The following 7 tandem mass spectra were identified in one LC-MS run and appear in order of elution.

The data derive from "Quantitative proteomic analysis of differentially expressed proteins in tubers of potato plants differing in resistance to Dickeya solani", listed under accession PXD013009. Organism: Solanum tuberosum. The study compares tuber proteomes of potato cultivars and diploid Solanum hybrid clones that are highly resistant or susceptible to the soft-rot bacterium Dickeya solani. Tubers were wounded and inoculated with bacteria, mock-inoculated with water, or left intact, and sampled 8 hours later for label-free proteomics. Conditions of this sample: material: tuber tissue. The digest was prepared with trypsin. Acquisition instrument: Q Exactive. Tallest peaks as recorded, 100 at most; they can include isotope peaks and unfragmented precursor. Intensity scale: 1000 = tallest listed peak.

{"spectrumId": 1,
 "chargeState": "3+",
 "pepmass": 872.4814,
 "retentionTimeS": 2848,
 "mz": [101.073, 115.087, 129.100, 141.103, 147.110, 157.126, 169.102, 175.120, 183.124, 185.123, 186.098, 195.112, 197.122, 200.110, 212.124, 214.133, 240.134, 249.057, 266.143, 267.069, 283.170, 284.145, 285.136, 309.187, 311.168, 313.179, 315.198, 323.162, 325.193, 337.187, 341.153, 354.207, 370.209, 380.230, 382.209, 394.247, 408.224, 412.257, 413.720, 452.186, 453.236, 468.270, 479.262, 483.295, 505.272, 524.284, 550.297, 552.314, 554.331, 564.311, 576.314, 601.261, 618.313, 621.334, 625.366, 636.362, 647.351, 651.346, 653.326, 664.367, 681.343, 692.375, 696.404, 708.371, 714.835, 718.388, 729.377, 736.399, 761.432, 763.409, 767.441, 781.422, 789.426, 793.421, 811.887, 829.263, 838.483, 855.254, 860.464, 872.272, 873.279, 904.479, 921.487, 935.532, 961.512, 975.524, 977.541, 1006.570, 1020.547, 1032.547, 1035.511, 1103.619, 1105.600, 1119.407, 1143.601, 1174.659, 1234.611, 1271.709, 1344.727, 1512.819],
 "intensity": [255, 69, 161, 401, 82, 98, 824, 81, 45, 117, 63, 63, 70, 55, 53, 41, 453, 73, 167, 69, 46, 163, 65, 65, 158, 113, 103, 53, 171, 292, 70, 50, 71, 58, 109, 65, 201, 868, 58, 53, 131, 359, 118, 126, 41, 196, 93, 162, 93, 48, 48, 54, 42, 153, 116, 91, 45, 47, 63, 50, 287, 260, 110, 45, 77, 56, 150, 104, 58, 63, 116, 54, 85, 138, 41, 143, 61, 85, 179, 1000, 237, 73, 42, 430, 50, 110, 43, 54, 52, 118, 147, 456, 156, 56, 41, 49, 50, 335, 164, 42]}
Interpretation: LAQGPGEKPVQPAAPAPAPAAAAAAPPAK - 99%
Fragment matches: 412.257 [y4] | 483.295 [y5] | 554.331 [y6] | 625.366 [y7] | 696.404 [y8] | 767.441 [y9] | 838.483 [y10] | 935.532 [y11] | 468.270 [y11^2+] | 1006.570 [y12] | 1103.619 [y13] | 552.314 [y13^2+] | 1174.659 [y14] | 1271.709 [y15] | 636.362 [y15^2+] | 370.209 [b4] | 524.284 [b6] | 653.326 [b7] | 781.422 [b8] | 977.541 [b10] | 1105.600 [b11] | 1344.727 [b14] | 1512.819 [b16] | 394.247 [y4-18] | 763.409 [b8-18] | 382.209 [b8-18^2+] | 860.464 [b9-18] | 240.134 [internal PAA] | 337.187 [internal PAAP] | 408.224 [internal PAAPA] | 479.262 [internal PAPAAA] | 564.311 [internal PVQPAA] | 101.073 [immonium Q]

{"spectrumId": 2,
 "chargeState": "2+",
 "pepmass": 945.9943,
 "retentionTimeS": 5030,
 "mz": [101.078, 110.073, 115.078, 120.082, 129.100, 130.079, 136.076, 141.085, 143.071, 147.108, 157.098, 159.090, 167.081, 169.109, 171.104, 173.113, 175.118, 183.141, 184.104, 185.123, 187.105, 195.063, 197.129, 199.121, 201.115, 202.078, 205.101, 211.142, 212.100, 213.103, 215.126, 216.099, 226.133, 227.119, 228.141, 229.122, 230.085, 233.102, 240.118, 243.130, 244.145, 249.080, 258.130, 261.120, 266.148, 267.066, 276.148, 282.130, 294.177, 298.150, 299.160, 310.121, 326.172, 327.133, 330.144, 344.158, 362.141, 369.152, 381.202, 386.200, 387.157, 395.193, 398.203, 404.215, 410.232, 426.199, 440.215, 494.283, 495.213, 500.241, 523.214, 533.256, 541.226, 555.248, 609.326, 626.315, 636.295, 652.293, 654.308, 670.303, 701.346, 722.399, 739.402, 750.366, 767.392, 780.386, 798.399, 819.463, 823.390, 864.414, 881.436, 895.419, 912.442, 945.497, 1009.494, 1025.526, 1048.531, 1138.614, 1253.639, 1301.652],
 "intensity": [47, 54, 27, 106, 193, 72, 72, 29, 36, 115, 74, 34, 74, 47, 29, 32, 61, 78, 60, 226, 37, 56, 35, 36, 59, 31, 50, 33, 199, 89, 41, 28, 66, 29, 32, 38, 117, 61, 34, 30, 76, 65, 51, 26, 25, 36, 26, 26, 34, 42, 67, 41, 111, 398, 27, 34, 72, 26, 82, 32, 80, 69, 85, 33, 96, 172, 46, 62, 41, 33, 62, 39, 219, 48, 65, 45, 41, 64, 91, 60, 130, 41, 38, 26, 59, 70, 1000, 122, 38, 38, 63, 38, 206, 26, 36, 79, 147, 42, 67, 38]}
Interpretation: VLPNDVDLLNPPAEQEK - 99%
Fragment matches: 404.215 [y3] | 533.256 [y4] | 701.346 [y6] | 798.399 [y7] | 912.442 [y8] | 1025.526 [y9] | 1138.614 [y10] | 1253.639 [y11] | 386.200 [y3-18] | 780.386 [y7-18] | 895.419 [y8-17] | 266.148 [internal PPA] | 395.193 [internal PPAE] | 426.199 [internal PNDV] | 440.215 [internal LPND] | 541.226 [internal PNDVD] | 652.293 [internal PPAEQE] | 654.308 [internal PNDVDL]

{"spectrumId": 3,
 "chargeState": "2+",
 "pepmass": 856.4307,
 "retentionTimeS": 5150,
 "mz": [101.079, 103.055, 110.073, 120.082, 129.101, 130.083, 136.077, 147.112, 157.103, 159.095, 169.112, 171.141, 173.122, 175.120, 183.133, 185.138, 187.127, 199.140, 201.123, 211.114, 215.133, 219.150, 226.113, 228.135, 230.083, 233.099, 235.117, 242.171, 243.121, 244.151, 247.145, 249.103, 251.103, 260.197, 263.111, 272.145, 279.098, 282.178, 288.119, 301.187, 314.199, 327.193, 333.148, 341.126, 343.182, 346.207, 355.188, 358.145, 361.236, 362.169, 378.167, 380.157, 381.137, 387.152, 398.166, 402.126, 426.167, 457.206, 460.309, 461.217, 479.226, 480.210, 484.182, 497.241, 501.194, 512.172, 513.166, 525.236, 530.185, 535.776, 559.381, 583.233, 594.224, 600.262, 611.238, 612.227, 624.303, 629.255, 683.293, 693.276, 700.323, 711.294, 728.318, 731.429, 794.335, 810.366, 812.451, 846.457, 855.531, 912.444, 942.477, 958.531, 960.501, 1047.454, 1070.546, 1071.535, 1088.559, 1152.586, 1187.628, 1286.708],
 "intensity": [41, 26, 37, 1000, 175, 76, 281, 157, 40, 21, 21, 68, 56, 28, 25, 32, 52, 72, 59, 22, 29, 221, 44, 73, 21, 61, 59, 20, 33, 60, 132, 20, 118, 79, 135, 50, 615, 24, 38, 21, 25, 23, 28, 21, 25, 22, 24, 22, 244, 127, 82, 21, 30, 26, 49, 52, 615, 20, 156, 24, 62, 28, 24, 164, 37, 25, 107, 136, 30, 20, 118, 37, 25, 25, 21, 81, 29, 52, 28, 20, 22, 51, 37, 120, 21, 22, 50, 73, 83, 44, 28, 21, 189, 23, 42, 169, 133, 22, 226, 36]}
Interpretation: YDFVVQNDGDVVTLK - 99%
Fragment matches: 147.112 [y1] | 260.197 [y2] | 460.309 [y4] | 559.381 [y5] | 731.429 [y7] | 846.457 [y8] | 960.501 [y9] | 1088.559 [y10] | 1187.628 [y11] | 279.098 [b2] | 426.167 [b3] | 525.236 [b4] | 624.303 [b5] | 129.101 [y1-18] | 1070.546 [y10-18] | 1071.535 [y10-17] | 535.776 [y10-18^2+] | 251.103 [a2] | 497.241 [a4] | 201.123 [internal VT] | 219.150 [internal FV-28] | 228.135 [internal VQ] | 247.145 [internal FV] | 362.169 [internal DFV] | 387.152 [internal DGDV] | 402.126 [internal NDGD] | 457.206 [internal VQND] | 120.082 [immonium F] | 136.077 [immonium Y]

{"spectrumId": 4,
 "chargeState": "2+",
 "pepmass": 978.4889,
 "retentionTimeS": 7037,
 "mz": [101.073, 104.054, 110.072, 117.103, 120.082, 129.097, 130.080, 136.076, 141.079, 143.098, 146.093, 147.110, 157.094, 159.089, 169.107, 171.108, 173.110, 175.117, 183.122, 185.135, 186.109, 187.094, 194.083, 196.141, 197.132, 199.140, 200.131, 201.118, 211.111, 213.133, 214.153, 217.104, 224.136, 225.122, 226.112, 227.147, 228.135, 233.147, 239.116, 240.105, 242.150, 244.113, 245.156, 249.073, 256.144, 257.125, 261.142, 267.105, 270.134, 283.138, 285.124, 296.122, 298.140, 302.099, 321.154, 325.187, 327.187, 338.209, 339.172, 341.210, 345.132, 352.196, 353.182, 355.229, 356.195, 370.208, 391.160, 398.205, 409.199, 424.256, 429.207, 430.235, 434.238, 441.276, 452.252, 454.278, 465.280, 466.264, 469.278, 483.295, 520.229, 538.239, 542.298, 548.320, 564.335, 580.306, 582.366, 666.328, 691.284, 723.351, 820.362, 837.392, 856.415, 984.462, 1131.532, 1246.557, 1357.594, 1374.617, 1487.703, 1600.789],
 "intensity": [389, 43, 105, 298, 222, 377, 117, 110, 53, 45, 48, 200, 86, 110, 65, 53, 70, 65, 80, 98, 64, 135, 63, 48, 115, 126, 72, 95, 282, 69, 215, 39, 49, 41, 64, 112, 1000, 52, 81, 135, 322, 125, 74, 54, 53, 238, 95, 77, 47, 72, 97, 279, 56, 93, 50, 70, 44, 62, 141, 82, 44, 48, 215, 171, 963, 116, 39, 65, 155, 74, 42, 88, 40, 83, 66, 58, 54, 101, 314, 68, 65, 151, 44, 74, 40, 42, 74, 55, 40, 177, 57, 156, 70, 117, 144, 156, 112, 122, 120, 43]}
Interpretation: VQQLLQDFFNGKELC(mmts)K - 99%
Fragment matches: 147.110 [y1] | 409.199 [y3] | 538.239 [y4] | 666.328 [y5] | 723.351 [y6] | 837.392 [y7] | 984.462 [y8] | 1131.532 [y9] | 1246.557 [y10] | 1374.617 [y11] | 1487.703 [y12] | 1600.789 [y13] | 228.135 [b2] | 356.195 [b3] | 469.278 [b4] | 582.366 [b5] | 520.229 [y4-18] | 820.362 [y7-17] | 1357.594 [y11-17] | 856.415 [y14-17^2+] | 211.111 [b2-17] | 339.172 [b3-17] | 452.252 [b4-17] | 214.153 [internal QL-28] | 242.150 [internal QL] | 257.125 [internal QQ] | 370.208 [internal QQL] | 391.160 [internal QDF] | 429.207 [internal NGKE] | 483.295 [internal QQLL] | 120.082 [immonium F]

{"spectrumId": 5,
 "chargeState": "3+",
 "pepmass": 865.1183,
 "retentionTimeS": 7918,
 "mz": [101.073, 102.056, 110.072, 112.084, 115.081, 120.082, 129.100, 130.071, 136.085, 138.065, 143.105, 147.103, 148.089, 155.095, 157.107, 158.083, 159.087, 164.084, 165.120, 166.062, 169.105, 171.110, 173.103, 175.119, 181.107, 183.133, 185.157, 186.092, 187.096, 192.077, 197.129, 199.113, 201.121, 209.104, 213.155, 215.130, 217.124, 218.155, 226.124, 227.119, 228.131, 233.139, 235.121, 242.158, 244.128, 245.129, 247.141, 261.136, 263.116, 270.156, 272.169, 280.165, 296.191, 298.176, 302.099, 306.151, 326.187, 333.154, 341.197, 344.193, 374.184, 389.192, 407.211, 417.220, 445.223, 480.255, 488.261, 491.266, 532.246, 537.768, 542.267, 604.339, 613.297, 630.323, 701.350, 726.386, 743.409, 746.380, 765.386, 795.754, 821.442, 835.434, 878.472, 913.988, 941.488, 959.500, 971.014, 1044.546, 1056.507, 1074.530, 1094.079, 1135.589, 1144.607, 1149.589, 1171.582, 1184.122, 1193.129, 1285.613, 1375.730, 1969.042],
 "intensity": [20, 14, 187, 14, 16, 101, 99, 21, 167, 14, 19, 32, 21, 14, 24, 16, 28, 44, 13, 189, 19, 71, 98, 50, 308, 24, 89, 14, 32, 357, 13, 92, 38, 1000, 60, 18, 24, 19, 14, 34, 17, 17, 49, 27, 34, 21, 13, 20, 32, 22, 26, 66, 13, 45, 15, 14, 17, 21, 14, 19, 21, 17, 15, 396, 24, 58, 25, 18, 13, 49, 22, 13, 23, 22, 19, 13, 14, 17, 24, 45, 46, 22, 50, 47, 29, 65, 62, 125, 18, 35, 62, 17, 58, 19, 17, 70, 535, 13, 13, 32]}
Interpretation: AHPTVFNALLQVLDDGRLTDGQGR - 99%
Fragment matches: 175.119 [y1] | 417.220 [y4] | 532.246 [y5] | 746.380 [y7] | 959.500 [y9] | 480.255 [y9^2+] | 1074.530 [y10] | 537.768 [y10^2+] | 701.350 [y13^2+] | 765.386 [y14^2+] | 878.472 [y16^2+] | 913.988 [y17^2+] | 971.014 [y18^2+] | 1044.546 [y19^2+] | 1094.079 [y20^2+] | 1144.607 [y21^2+] | 1193.129 [y22^2+] | 795.754 [y22^3+] | 209.104 [b2] | 157.107 [y1-18] | 941.488 [y9-18] | 1056.507 [y10-18] | 1285.613 [y12-17] | 1135.589 [y21-18^2+] | 1184.122 [y22-18^2+] | 389.192 [b4-18] | 488.261 [b5-18] | 181.107 [a2] | 235.121 [internal HP] | 280.165 [internal PTV-18] | 298.176 [internal PTV] | 333.154 [internal FNA] | 630.323 [internal PTVFNA] | 110.072 [immonium H] | 120.082 [immonium F]

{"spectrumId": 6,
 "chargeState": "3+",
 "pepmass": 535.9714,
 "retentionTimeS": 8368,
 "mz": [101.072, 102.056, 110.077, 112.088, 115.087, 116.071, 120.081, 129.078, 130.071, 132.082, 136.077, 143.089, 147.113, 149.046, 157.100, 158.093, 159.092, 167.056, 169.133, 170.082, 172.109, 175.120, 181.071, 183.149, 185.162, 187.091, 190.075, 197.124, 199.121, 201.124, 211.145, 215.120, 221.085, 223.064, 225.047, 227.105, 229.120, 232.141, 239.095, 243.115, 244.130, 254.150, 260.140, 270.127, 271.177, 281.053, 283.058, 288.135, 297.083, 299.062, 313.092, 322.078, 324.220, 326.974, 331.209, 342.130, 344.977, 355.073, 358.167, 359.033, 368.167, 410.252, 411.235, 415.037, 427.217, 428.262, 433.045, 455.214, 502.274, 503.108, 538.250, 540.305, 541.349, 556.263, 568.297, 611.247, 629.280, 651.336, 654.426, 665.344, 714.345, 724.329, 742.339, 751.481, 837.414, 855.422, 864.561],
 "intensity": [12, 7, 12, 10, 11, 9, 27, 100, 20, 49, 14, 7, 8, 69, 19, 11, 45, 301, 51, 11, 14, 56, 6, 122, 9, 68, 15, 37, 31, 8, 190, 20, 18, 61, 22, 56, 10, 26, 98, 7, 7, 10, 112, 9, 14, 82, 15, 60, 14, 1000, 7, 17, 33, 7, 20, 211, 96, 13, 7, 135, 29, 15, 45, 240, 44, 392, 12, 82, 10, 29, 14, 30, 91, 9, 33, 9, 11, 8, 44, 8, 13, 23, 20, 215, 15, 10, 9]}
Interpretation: TWPEDLLPLIPVGR - 99%
Fragment matches: 175.120 [y1] | 232.141 [y2] | 331.209 [y3] | 428.262 [y4] | 541.349 [y5] | 271.177 [y5^2+] | 654.426 [y6] | 751.481 [y7] | 864.561 [y8] | 288.135 [b2] | 742.339 [b6] | 855.422 [b7] | 158.093 [y1-17] | 410.252 [y4-18] | 411.235 [y4-17] | 270.127 [b2-18] | 611.247 [b5-18] | 724.329 [b6-18] | 837.414 [b7-18] | 260.140 [a2] | 714.345 [a6] | 254.150 [internal PVG] | 342.130 [internal PED] | 455.214 [internal PEDL] | 568.297 [internal PEDLL] | 102.056 [immonium E] | 112.088 [immonium R-17] | 159.092 [immonium W]

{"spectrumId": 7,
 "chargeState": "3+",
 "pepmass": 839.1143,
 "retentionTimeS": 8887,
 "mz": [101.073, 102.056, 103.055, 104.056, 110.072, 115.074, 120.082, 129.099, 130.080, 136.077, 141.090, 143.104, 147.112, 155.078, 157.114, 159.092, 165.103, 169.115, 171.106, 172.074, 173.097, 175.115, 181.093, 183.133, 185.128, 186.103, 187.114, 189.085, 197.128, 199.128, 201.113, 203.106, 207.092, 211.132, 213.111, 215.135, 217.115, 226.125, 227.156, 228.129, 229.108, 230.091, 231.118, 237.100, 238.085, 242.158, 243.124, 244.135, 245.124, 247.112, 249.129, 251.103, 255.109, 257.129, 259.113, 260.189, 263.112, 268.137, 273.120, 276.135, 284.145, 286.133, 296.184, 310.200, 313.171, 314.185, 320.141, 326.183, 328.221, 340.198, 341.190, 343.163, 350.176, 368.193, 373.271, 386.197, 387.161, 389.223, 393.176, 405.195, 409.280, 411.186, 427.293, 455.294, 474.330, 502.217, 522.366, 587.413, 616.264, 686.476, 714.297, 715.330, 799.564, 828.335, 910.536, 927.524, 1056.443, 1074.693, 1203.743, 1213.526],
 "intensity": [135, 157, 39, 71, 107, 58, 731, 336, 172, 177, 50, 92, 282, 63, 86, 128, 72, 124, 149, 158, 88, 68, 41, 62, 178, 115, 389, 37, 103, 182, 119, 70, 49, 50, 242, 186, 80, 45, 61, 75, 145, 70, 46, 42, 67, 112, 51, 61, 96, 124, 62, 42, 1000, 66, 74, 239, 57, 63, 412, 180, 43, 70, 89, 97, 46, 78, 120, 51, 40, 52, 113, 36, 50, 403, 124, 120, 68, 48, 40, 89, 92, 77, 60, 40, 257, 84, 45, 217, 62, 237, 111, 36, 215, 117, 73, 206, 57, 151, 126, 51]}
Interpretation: NGTIPDPTSTDNVEFQLVLTIIK - 99%
Fragment matches: 147.112 [y1] | 474.330 [y4] | 587.413 [y5] | 686.476 [y6] | 799.564 [y7] | 1074.693 [y9] | 1203.743 [y10] | 172.074 [b2] | 273.120 [b3] | 386.197 [b4] | 1213.526 [b12] | 255.109 [b3-18] | 368.193 [b4-18] | 245.124 [a3] | 328.221 [internal LTI] | 343.163 [internal NVE] | 411.186 [internal PDPT] | 427.293 [internal LVLT] | 502.217 [internal PTSTD] | 102.056 [immonium E] | 120.082 [immonium F]